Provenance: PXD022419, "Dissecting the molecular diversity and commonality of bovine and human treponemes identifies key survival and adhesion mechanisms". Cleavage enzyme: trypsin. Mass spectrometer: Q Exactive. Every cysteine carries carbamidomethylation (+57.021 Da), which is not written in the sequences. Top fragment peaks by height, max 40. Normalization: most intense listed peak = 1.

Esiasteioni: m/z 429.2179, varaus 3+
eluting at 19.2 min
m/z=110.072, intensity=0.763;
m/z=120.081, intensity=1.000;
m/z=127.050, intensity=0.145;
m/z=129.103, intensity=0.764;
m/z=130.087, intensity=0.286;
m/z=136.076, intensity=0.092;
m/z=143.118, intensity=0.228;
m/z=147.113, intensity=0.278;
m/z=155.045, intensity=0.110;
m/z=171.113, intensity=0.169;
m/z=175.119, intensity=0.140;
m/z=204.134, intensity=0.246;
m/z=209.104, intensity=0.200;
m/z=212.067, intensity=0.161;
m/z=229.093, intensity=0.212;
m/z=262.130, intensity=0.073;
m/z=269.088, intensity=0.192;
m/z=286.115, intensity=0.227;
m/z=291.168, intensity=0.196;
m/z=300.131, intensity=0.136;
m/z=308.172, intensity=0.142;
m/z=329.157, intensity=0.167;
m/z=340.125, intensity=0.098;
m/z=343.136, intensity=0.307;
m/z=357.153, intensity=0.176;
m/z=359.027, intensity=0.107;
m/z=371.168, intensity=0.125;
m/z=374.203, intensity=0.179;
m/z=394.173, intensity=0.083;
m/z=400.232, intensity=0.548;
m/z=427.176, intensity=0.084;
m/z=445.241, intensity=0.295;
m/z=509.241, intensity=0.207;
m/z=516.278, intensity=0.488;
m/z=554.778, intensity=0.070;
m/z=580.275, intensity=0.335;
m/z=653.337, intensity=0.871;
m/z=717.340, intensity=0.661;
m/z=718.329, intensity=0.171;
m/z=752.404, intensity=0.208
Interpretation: LGNNAVHAAM(diox)AGK
How sure: 85%
Modifications: dioxidation on M10
Chemical formula: C52H88N18O18S
Share of listed intensity explained: 42%
Bonds covered: 6 of 12
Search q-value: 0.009
Order taken from the database: L1-G2, N3-V6, A9-A11
What each peak is: {"110.072": "Imm-H", "129.103": "y1-H2O", "130.087": "y1-NH3", "143.118": "a2", "147.113": "y1", "171.113": "b2", "204.134": "y2", "286.115": "internal-GNN", "300.131": "internal-NNA", "308.172": "internal-AVH", "357.153": "internal-GNNA", "509.241": "y5", "580.275": "y6", "717.340": "y7"}